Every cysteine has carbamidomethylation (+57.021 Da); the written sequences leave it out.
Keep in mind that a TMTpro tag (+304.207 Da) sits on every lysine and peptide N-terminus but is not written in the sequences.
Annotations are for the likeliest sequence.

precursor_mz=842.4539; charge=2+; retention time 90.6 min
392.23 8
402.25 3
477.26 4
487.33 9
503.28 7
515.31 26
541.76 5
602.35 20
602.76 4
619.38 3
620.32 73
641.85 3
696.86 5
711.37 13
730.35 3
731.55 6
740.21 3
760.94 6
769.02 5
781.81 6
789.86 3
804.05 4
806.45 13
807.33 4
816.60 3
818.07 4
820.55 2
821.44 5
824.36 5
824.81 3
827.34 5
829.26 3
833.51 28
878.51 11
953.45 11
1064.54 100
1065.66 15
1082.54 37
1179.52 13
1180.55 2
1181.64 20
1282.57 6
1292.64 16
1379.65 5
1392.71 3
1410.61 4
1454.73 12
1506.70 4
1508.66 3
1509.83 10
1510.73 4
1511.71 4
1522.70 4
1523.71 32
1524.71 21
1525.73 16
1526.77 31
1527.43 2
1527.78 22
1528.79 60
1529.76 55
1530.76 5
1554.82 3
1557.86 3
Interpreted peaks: 402.25 y3 +QVR | 503.28 y4 +T | 878.51 y7 +FEV | 1064.54 y8 +W | 1179.52 y9 +D | 1292.64 y10 +L | 392.23 b1 +S | 620.32 b3 +LD | 806.45 b4 +W | 953.45 b5 +F | 1082.54 b6 +E | 1181.64 b7 +V | 1282.57 b8 +T | 1410.61 b9 +Q | 1509.83 b10 +V | 487.33 b2-H2O | 1392.71 b9-H2O | 477.26 a2 | 602.35 y5 or b3-H2O | 833.51 prec-H2O(2+) | 807.33 b4+i | 1065.66 y8+i | 1180.55 y9+i | 1510.73 b10+i
Ranked matches:
#1 SLDWFEVTQVR, 99%
Molecular formula: C71[13C]7H119N17[15N]2O22
Theoretical neutral mass: 1682.8953 Da
Error: -1.2 ppm
Backbone bonds with an ion: 10 of 10
Protein match: Dodecin (COG3360) Flavin-binding (KY5_7463c, A0A291QL89)
Residues: 36-46
Species: Streptomyces formicae

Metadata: The sample was sourced from Streptomyces formicae. Recorded for this sample: material: whole-cell biomass; medium: SFM agar; time: 5 days growth. Proteins were digested with trypsin. Instrument: Orbitrap Eclipse, CID. Fragments were measured at unit resolution, so match them within 0.5 m/z.